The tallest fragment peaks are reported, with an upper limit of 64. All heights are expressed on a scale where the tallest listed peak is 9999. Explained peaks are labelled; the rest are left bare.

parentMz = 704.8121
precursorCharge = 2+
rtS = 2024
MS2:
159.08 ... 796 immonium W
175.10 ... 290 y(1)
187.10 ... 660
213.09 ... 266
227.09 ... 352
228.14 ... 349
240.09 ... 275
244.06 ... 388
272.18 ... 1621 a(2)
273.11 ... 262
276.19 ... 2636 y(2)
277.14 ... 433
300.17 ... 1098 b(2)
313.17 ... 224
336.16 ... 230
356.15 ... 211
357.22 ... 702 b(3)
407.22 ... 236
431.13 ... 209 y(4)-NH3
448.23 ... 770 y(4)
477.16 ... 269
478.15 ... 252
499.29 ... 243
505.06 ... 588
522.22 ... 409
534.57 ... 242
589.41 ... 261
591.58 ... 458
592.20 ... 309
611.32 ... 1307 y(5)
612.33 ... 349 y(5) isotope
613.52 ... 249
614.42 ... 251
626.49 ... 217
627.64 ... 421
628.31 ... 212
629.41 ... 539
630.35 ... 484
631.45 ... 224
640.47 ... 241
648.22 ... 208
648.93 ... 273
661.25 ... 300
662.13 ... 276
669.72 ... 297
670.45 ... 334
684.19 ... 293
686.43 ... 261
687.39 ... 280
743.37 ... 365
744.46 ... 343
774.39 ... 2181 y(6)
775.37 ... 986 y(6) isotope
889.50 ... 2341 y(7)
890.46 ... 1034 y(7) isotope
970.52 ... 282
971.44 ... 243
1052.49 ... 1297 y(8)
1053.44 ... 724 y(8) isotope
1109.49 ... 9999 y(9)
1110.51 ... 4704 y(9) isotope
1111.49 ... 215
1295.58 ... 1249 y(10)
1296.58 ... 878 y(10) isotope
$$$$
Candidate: IWGYDYYGDTR
Estimated confidence: confident, 99%
Elemental formula: C66H85N15O20 | Theoretical neutral mass: 1407.6095 Da | Precursor mass error: +0.1 ppm | Share of listed intensity explained: 72% | Cleavages seen: 9 of 10

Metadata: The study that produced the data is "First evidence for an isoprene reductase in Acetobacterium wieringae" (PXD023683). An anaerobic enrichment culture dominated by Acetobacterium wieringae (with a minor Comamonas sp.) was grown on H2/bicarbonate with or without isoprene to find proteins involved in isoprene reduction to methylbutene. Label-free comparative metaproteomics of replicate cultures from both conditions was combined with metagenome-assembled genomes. Sample conditions: organism: enrichment culture (Acetobacterium wieringae and Comamonas sp.); material: cells; medium: H2/bicarbonate minimal medium; treatment: no isoprene; time: 10 days. The digest was prepared with trypsin. For these measurements the instrument was Orbitrap Fusion Lumos and fragmentation was done by HCD. MS2 resolution: low (0.5 m/z tolerance).